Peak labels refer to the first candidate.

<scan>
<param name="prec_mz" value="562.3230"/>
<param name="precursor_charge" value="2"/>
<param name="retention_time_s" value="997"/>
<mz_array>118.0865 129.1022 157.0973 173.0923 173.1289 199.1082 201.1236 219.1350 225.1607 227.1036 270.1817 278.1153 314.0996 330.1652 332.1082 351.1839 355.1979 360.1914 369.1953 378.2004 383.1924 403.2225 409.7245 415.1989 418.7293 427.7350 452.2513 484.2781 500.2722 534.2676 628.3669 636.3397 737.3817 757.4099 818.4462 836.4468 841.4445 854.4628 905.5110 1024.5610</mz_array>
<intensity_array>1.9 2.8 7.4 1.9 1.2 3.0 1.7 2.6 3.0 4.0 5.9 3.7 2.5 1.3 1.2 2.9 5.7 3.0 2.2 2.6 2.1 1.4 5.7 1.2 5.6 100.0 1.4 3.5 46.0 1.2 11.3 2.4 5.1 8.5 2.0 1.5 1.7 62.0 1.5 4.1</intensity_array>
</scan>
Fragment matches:
m/z 118.09: y1 +V
m/z 219.14: y2 +T
m/z 403.22: y4 +PS
m/z 500.27: y5 +P
m/z 628.37: y6 +K
m/z 757.41: y7 +E
m/z 854.46: y8 +P
m/z 427.74: y8(2+)
m/z 484.28: y9(2+) +L
m/z 1024.56: y10 +G
m/z 157.10: b2 +VG
m/z 270.18: b3 +L
m/z 905.51: b9
m/z 201.12: y2-H2O
m/z 836.45: y8-H2O
m/z 418.73: y8-H2O(2+)
m/z 129.10: a2
m/z 199.11: internal PE-CO
m/z 227.10: internal PE
m/z 355.20: internal PEK
m/z 383.19: internal PPST
m/z 452.25: internal PEKP
m/z 636.34: internal PEKPPS
Peptide: VGLPEKPPSTV
P(correct): 99%
Modified residues: none
Precursor mass error: +2.6 ppm
Explained intensity: 87%
Bond coverage: 9 of 10
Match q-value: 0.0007
Termini: one end was not made by the enzyme
Residues the ladder does not order: P8-S9

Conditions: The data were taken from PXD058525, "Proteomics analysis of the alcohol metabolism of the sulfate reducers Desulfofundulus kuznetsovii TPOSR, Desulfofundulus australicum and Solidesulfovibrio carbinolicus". Sample details: organism: Desulfofundulus kuznetsovii; strain: TPOSR; material: cells; genotype: wild type; treatment: electron donor: butanol; dose: 5 mM; medium: sulfate basal medium with cobalt and vitamin B12; time: mid-exponential phase; setting: 55 °C. For digestion, trypsin was used. The fragmentation method was HCD, and the measurements were made on Orbitrap Exploris 480.